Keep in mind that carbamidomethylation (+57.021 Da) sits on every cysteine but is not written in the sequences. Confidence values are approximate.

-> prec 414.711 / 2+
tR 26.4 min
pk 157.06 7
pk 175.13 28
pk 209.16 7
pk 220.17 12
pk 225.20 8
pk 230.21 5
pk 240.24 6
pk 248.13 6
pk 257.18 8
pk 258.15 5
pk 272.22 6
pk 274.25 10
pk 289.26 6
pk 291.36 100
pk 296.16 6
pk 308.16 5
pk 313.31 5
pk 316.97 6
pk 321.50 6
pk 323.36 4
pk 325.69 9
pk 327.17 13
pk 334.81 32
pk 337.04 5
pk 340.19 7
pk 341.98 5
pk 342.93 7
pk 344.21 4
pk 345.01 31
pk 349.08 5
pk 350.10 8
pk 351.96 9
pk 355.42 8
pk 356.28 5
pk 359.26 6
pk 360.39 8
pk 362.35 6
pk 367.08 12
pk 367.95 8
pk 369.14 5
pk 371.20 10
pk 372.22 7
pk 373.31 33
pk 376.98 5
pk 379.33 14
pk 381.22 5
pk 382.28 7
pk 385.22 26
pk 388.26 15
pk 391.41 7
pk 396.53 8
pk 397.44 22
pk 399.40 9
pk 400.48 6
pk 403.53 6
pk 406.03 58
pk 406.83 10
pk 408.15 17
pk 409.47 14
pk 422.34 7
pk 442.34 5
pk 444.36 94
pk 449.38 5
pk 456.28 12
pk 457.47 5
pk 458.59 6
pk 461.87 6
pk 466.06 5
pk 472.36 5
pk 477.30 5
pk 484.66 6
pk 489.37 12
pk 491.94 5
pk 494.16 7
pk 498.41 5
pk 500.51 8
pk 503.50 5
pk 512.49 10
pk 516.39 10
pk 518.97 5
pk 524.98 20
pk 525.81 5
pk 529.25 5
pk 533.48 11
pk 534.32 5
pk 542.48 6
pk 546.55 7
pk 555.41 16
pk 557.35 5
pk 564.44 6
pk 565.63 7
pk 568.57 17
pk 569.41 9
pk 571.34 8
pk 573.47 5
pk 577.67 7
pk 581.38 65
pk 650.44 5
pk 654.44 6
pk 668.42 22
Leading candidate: CSHAVVR (98%)
Matched intensity: 46%
Backbone bonds with an ion: 6 of 6
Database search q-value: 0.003
Marked peaks: y1 (175.13); a2 (220.17); b2-18 (230.21); b2 (248.13); y2 (274.25); y5^2 (291.36); y6^2 (334.81); b3-18 (367.08); y3 (373.31); b3 (385.22); precursor-18^2 (406.03); y4 (444.36); b4 (456.28); b4 iso1 (457.47); b5 (555.41); y5 (581.38); y6-18 (650.44); b6 (654.44); y6 (668.42)

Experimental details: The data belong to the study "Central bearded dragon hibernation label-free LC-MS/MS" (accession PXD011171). The sample derives from Pogona vitticeps. Cleaved with trypsin. Source instrument: Orbitrap Fusion Lumos. Fragment masses are of low resolution, good to about 0.5 m/z.